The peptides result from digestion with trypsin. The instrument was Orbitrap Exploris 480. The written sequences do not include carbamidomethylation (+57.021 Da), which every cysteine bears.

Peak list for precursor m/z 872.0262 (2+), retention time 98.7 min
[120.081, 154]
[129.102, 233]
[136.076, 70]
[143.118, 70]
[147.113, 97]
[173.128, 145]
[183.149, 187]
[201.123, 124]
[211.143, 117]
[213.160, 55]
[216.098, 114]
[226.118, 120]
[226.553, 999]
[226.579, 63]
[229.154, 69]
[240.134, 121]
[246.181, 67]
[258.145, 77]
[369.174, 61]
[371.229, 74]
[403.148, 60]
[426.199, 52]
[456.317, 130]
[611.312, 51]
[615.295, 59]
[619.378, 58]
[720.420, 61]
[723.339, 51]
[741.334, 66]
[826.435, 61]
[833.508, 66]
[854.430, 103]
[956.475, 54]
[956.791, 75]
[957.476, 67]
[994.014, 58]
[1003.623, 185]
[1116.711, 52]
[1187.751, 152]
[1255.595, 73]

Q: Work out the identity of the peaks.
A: y1 +K = 147.113 | y2 +V = 246.181 | y4 +PI = 456.317 | y5 +Y = 619.378 | y6 +T = 720.420 | y7 +I = 833.508 | y9 +GI = 1003.623 | y10 +L = 1116.711 | y11 +A = 1187.751 | b2 +SI = 201.123 | y1-18 = 129.102 | y2-17 = 229.154 | b4-17 = 369.174 | b5-17 = 426.199 | a2 = 173.128 | imm Y = 136.076

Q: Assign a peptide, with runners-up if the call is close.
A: SIANGIALGIITYPIVK 99%

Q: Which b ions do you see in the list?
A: b2.

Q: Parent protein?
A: NCS2 family permease (CBS1_10130, A0ABX5QUH0), residues 409 to 425.